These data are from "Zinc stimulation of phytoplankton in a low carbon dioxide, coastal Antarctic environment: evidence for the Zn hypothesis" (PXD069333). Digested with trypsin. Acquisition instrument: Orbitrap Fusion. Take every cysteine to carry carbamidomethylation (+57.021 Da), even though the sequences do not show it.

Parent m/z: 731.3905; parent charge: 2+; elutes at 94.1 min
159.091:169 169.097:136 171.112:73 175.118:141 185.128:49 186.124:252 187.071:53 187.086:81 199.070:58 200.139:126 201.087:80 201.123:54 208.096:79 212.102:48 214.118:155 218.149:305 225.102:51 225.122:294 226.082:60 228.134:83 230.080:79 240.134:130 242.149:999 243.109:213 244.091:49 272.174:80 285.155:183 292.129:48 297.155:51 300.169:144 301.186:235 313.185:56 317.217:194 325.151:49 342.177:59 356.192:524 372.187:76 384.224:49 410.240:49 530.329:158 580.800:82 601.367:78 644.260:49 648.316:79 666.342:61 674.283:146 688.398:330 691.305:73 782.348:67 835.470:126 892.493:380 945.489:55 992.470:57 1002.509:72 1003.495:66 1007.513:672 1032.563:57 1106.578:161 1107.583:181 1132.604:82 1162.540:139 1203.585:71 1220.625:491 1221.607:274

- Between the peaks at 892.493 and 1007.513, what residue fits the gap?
  Between the peaks lies a gap of 115.020, matching aspartate (D), for which the residue mass is 115.027.

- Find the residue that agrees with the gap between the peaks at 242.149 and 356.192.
  The gap comes to 114.043. The residue that fits is asparagine (N), residue mass 114.043.

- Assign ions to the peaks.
  242.149 b2
1007.513 y10
356.192 b3
1220.625 y12
892.493 y9
688.398 y7
218.149 y2
225.122 b2-NH3
186.124 internal NV-CO
243.109 internal QN
317.217 y3
285.155 internal ANV
1107.583 y11 13C
1106.578 y11
530.329 y5
214.118 internal NV
835.470 y8
200.139 y2-H2O
601.367 y6
372.187 internal SANV
171.112 internal VA
342.177 internal QNV
313.185 internal NVV
201.123 y2-NH3
384.224 internal ANVV
292.129 internal GFS

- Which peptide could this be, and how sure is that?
  IQNVDGFSANVVAK, almost certain